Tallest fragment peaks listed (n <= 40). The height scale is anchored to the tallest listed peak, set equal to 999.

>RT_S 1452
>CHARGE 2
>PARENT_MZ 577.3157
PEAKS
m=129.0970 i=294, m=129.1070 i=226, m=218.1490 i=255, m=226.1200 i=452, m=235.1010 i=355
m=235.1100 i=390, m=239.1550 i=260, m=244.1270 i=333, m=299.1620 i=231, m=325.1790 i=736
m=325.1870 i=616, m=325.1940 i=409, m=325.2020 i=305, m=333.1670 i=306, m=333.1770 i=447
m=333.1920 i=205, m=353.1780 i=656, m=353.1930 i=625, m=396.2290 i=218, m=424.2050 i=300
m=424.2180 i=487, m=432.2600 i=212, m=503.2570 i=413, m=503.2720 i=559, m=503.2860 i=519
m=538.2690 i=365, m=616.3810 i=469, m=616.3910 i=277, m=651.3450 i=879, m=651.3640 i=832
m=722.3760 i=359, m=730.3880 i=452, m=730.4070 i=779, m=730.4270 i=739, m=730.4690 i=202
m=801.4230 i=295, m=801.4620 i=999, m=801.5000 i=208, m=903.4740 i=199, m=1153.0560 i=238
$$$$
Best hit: [Gln->pyro-Glu]-QGALANIAVDKA
Est. probability: 99%
Runners-up: n/a
Mods: cyclisation to pyroglutamate on the N-terminus; Chemical formula: C50H84N14O17; Monoisotopic mass: 1152.6139 Da; Explained intensity: 42%; Bonds covered: 7 of 11; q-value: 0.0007; Protein's organism: Homo sapiens; Order taken from the database: Q1-L4, K11-A12
Fragment annotation:
y2+ 218.1490
y3+ 333.1770
y4+ 432.2600
y5+ 503.2860
y6+ 616.3810
y7+ 730.4070
y8+ 801.4620
b4+ 353.1780
b5+ 424.2180
b6+ 538.2690
b7+ 651.3450
b8+ 722.3760
a4+ 325.1870
a5+ 396.2290

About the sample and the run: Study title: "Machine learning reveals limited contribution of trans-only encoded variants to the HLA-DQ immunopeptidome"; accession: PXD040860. The sample was sourced from Homo sapiens. Conditions of this sample: run type: fraction series; strain: IHW09075; material: HLA-homozygous B lymphoblastoid cells; medium: RPMI with 15% fetal bovine serum and sodium pyruvate; extract: HLA-DQ-bound peptides (SPVL3 antibody affinity eluate); fraction: RP-HPLC fraction 21. There was no protease digestion in this experiment. For these measurements the instrument was TripleTOF 5600.